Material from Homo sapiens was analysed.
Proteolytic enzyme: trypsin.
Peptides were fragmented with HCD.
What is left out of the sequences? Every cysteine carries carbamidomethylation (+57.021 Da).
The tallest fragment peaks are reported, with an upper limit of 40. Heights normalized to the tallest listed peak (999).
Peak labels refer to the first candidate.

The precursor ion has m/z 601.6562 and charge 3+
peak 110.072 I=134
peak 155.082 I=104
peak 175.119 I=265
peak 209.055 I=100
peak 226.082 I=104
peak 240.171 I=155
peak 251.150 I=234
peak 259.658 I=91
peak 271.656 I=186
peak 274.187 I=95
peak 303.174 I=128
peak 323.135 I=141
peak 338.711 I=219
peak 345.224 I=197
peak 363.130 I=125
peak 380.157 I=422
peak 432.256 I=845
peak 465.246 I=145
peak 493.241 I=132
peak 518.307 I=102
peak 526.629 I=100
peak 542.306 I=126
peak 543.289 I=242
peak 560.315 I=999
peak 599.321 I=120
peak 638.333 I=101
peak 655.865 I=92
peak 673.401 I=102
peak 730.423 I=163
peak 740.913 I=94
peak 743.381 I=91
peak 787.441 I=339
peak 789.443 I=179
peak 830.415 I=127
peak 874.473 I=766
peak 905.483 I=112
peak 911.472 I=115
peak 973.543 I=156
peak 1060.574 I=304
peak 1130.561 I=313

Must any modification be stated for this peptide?
Yes. What should be reported: cyclisation to pyroglutamate on the N-terminus.

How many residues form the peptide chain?
It contains 18 residues.

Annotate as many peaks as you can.
y1 = 175.119 | y2 = 274.187 | y3 = 345.224 | y4 = 432.256 | y5 = 560.315 | y6 = 673.401 | y7 = 730.423 | y8 = 787.441 | y9 = 874.473 | y10 = 973.543 | y11 = 1060.574 | y12++ = 599.321 | y13++ = 655.865 | y15++ = 740.913 | y16++ = 789.443 | y16+++ = 526.629 | b2 = 226.082 | b3 = 323.135 | b4 = 380.157 | b5 = 493.241 | b7 = 743.381 | b8 = 830.415 | b9++ = 465.246 | b12 = 1130.561 | y5-H2O = 542.306 | y5-NH3 = 543.289 | y5-H2O++ = 271.656 | b2-NH3 = 209.055 | b4-NH3 = 363.130 | b9-H2O = 911.472 | int(PG) = 155.082 | int(LH) = 251.150 | int(PGILH) = 518.307 | immonium H = 110.072

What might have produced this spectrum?
[Gln->pyro-Glu]-QNPGILHSVSGGLQSAVR (prob. 0.99)